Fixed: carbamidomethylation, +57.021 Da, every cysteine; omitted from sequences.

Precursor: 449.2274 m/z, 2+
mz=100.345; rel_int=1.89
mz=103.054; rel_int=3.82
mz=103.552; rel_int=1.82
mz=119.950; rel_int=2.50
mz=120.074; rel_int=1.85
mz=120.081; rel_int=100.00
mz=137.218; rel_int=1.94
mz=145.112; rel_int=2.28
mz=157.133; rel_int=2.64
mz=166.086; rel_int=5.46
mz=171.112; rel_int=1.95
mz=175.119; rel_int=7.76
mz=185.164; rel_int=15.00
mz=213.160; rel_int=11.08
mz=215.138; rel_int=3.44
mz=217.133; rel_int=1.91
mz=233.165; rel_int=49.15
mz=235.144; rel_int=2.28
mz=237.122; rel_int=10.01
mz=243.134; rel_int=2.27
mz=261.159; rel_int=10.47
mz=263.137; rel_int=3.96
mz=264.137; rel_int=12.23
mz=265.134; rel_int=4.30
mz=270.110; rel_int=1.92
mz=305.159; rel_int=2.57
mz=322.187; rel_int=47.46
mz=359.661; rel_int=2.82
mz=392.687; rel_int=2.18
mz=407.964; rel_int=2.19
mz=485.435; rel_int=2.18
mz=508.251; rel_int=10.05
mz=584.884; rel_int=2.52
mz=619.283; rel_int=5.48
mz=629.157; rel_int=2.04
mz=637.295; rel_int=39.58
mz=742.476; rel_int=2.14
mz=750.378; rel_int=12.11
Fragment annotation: 120.081 is immonium F; 175.119 is y1; 215.138 is internal LE-CO; 233.165 is a2; 243.134 is internal LE; 261.159 is b2; 305.159 is y2-NH3; 322.187 is y2; 508.251 is y4; 619.283 is y5-H2O; 637.295 is y5; 750.378 is y6
Sequences that fit:
  FLEADFR 0.99
Modified residues: none; Elemental formula: C42H60N10O12; Calculated mass: 896.4392 Da; Precursor mass error: +1.1 ppm; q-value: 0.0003; From protein: Aminotransferase class I/classII large domain-containing protein (LOC112275594, A0A2K1L488); Neutral mass: 896.440 Da; Residues whose order the peaks leave open: A4-D5

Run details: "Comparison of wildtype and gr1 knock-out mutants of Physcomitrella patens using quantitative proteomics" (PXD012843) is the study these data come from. The specimen is from Physcomitrium patens. The sample: material: protonema; treatment: high light; time: 1 h; mixed genotypes: wild type background (plastid roGFP2 sensor line) and gr1 knockout. Proteins were cut into peptides with trypsin. Which instrument and fragmentation? Q Exactive and HCD.